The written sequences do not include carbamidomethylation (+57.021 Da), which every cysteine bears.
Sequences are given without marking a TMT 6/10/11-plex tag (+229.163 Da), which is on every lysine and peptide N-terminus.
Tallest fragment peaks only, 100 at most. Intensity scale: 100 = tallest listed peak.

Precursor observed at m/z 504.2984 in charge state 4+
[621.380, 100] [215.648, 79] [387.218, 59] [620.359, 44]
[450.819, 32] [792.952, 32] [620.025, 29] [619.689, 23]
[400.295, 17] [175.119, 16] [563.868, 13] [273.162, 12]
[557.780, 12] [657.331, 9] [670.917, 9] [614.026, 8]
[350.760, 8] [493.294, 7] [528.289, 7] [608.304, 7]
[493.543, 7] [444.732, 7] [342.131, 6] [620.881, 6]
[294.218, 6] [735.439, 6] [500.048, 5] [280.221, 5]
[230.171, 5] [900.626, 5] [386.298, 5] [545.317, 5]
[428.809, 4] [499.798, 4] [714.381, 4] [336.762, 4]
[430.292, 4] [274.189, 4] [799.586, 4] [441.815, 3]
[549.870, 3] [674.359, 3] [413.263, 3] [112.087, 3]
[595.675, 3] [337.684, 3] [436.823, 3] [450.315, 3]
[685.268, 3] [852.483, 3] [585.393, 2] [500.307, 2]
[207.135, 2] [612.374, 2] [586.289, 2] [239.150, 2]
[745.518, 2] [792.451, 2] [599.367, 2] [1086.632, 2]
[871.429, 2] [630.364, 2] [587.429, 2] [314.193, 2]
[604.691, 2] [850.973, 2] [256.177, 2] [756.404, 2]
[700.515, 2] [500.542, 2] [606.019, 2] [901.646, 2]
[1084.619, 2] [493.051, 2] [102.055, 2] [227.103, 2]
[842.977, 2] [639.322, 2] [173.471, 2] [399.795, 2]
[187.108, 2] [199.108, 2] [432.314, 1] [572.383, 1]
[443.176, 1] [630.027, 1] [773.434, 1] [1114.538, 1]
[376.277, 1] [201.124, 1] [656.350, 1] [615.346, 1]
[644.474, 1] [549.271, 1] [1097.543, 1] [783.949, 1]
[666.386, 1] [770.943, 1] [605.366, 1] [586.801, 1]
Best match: KLVTPEDVEDVRR [99%]
Mods: only the fixed ones
Formula: C82[13C]8H154N22[15N]2O27
Theoretical neutral mass: 2013.1624 Da
Mass error: +1.0 ppm
Bonds covered: 10 of 12
Protein match: Calcium-dependent protein kinase (CHLRE_19g750597v5, A0A2K3CND8)
Position in protein: 69-81
Precursor neutral mass: 2013.164 Da
Residues whose order the peaks leave open: P5-E6, V11-R12
Marked peaks: E immonium (102.055), R-17 immonium (112.087), y1 (175.119), int TP (199.108), int VT (201.124), y3-17^2 (207.135), y3^2 (215.648), int PE (227.103), intact tag (230.171), int VR (256.177), y4^2 (273.162), b1^2 (294.218), y2-17 (314.193), y5^2 (337.684), int PED (342.131), b2^2 (350.760), y6^2 (387.218), b3^2 (400.295), y3-17 (413.263), y3 (430.292), b4-18^2 (441.815), int TPED (443.176), y7^2 (444.732), b4^2 (450.819), precursor-18^4 (499.798), precursor-18^4 M+1 (500.048), y4-17 (528.289), y4 (545.317), y9-17^2 (549.271), y9^2 (557.780), b6^2 (563.868), b1 (587.429), y10^2 (608.304), b7-18^2 (612.374), b12^3 (614.026), b7^2 (621.380), y5-18 (656.350), y5-17 (657.331), b8^2 (670.917), y5 (674.359), int PEDVED (685.268), b2 (700.515), y12^2 (714.381), b9^2 (735.439), y6-17 (756.404), y6 (773.434), b10-18^2 (783.949), b10^2 (792.952), b3 (799.586), y7-17 (871.429), b4 (900.626)

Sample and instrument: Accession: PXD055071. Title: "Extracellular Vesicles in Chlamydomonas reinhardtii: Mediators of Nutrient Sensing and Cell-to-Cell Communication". The sample derives from Chlamydomonas reinhardtii. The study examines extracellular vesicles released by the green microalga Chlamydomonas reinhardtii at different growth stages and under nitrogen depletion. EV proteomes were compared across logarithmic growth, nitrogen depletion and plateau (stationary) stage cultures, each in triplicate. Experimental condition: material: extracellular vesicles from culture medium. Peptides were generated by digestion with trypsin. Instrument: Orbitrap Fusion; fragmentation: HCD.